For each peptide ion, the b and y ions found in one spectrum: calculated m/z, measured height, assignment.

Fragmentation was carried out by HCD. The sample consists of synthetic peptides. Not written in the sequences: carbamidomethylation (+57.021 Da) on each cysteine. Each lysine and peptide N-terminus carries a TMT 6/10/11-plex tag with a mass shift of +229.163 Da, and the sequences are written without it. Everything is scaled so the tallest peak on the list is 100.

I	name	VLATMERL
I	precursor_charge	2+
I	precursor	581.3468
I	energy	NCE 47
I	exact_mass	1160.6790
          mz         Int.   Annotation
      132.10            8         y(1)
      288.20           41         y(2)
      329.24          100         b(1)
      417.25            5         y(3)
      442.32           69         b(2)
      513.36           86         b(3)
      515.80            4       b(7)²⁺
      548.29            5         y(4)
      614.41           72         b(4)
      649.33            4         y(5)
      720.37           32         y(6)
      745.45           10         b(5)
      833.45           11         y(7)

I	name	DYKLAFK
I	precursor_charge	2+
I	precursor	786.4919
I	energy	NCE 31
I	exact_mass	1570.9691
          mz         Int.   Annotation
      345.20           12         b(1)
      376.28           17         y(1)
      489.80            1       b(4)²⁺
      508.26            4         b(2)
      523.34           14         y(2)
      525.32            4       b(5)²⁺
      532.87            3       y(5)²⁺
      594.38           13         y(3)
      598.86            3       b(6)²⁺
      614.40          100       y(6)²⁺
      707.47           15         y(4)
      865.52           12         b(3)
      978.60           11         b(4)
     1049.64           12         b(5)
     1064.72            6         y(5)
     1196.71           11         b(6)
     1227.79            8         y(6)

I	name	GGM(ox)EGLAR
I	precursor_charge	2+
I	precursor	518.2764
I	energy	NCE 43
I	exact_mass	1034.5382
          mz         Int.   Annotation
      175.12          100         y(1)
      246.16            7         y(2)
      287.19            7         b(1)
      359.24            3         y(3)
      416.26           51         y(4)
      491.25            7         b(3)
      545.30           17         y(5)
      620.29            3         b(4)
      677.31           17         b(5)
      790.40            7         b(6)

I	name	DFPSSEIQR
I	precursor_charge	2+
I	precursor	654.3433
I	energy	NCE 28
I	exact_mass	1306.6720
          mz         Int.   Annotation
      175.12           74         y(1)
      303.18            5         y(2)
      345.20          100         b(1)
      416.26           35         y(3)
      492.27           59         b(2)
      545.30            6         y(4)
      632.34            8         y(5)
      676.35            9         b(4)
      763.38           11         b(5)
      816.42           53         y(7)
      892.42           77         b(6)
      963.49           62         y(8)
     1005.51           38         b(7)
     1133.57           20         b(8)

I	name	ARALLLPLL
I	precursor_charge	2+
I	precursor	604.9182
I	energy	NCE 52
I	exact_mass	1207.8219
          mz         Int.   Annotation
      132.10           11         y(1)
      245.19           38         y(2)
      301.21           38         b(1)
      321.22          100       b(4)²⁺
      342.24           10         y(3)
      377.76           56       b(5)²⁺
      434.30           10       b(6)²⁺
      457.31           51         b(2)
      482.83            2       b(7)²⁺
      528.35           33         b(3)
      641.43           59         b(4)
      681.49            3         y(6)
      754.51           43         b(5)
      867.60            5         b(6)

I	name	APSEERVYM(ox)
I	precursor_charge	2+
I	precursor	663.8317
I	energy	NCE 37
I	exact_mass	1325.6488
          mz         Int.   Annotation
      166.05           16         y(1)
      301.21          100         b(1)
      329.12           18         y(2)
      398.26            4         b(2)
      450.24           55       b(6)²⁺
      485.29           14         b(3)
      499.78           13       b(7)²⁺
      581.31           27       b(8)²⁺
      584.29            6         y(4)
      614.33           68         b(4)
      713.33           11         y(5)
      743.38           25         b(5)
      929.40            5         y(7)
     1026.46           30         y(8)